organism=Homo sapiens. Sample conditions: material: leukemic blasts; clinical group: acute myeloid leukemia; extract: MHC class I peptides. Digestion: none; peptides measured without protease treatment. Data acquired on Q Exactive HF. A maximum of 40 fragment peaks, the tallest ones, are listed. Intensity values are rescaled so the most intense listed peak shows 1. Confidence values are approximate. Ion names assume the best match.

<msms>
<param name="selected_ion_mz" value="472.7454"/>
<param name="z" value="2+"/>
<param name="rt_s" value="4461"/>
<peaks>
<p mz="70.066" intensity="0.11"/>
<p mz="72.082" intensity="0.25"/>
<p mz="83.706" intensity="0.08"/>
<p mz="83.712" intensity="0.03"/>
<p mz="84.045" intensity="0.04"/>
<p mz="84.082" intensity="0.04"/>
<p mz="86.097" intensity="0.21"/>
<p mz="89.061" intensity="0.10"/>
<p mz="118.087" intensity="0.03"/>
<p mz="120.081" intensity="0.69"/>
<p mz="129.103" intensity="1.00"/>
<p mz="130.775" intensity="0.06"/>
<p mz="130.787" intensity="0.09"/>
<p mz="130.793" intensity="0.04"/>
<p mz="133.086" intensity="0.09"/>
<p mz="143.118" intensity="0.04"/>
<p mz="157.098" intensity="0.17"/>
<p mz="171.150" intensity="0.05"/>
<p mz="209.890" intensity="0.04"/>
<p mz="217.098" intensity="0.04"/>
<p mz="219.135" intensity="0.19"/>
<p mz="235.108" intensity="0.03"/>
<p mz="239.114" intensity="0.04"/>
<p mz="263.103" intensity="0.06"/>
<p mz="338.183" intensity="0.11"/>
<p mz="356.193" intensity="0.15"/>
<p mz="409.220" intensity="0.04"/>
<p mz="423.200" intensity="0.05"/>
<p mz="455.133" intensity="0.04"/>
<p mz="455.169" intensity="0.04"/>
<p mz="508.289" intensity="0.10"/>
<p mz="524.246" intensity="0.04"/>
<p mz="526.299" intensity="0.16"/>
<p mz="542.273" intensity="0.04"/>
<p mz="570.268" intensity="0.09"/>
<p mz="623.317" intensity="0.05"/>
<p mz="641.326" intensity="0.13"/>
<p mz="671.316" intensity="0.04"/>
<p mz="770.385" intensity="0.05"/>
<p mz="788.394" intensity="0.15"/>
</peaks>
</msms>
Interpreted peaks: [(72.082, "Imm-V"), (86.097, "Imm-L/I"), (118.087, "y1"), (120.081, "Imm-F"), (129.103, "a2"), (157.098, "b2"), (219.135, "y2"), (235.108, "int. FD-CO"), (239.114, "int. HT"), (263.103, "int. FD"), (338.183, "y3-H2O"), (356.193, "y3"), (409.220, "int. GLHT"), (423.200, "int. DGLH"), (508.289, "y5-H2O"), (526.299, "y5"), (623.317, "y6-H2O"), (641.326, "y6"), (770.385, "y7-H2O"), (788.394, "y7")]
Candidate peptides:
#1 GVFDGLHTV [high]
PTMs: none
Formula: C43H65N11O13
Cleavages seen: 6 of 8
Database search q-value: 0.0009
Source protein: Biotinidase (BTD, P43251)
Protein positions: 441-449
Precursor neutral mass: 943.476 Da